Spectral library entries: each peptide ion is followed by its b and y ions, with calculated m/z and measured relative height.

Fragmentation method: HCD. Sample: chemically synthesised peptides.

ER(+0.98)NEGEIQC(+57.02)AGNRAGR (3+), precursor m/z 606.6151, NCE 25
287.135 ... 60 b(2)
315.675 ... 50 y(6)++
351.194 ... 40 y(7)++
401.178 ... 10 b(3)
431.209 ... 150 y(8)++
495.238 ... 330 y(9)++
530.221 ... 10 b(4)
551.780 ... 450 y(10)++
616.302 ... 180 y(11)++
644.812 ... 999 y(12)++
709.334 ... 280 y(13)++
758.334 ... 30 b(13)++
766.355 ... 879 y(14)++

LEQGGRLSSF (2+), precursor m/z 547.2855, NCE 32
166.086 ... 280 y(1)
243.134 ... 290 b(2)
253.118 ... 150 y(2)
371.193 ... 40 b(3)
426.222 ... 40 y(8)++
609.336 ... 20 y(5)
641.337 ... 40 b(6)
666.357 ... 100 y(6)
723.378 ... 729 y(7)
754.421 ... 20 b(7)
841.453 ... 50 b(8)
851.437 ... 999 y(8)
928.485 ... 40 b(9)
980.480 ... 250 y(9)

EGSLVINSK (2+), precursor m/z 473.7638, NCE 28
147.113 ... 30 y(1)
187.071 ... 40 b(2)
234.145 ... 130 y(2)
274.103 ... 50 b(3)
280.674 ... 10 y(5)++
337.216 ... 30 y(6)++
348.188 ... 320 y(3)
387.187 ... 10 b(4)
461.272 ... 999 y(4)
486.256 ... 10 b(5)
560.340 ... 699 y(5)
673.424 ... 120 y(6)
760.456 ... 90 y(7)
817.478 ... 60 y(8)

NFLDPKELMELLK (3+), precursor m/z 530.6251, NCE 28
147.113 ... 140 y(1)
260.197 ... 80 y(2)
317.186 ... 50 y(5)++
358.192 ... 80 b(6)++
373.281 ... 100 y(3)
373.728 ... 50 y(6)++
422.714 ... 60 b(7)++
502.324 ... 450 y(4)
550.823 ... 110 y(9)++
608.336 ... 999 y(10)++
633.364 ... 470 y(5)
664.878 ... 30 y(11)++
715.377 ... 40 b(6)
738.413 ... 100 y(12)++
746.448 ... 360 y(6)
844.420 ... 100 b(7)
875.491 ... 390 y(7)
957.504 ... 30 b(8)
1217.587 ... 20 b(10)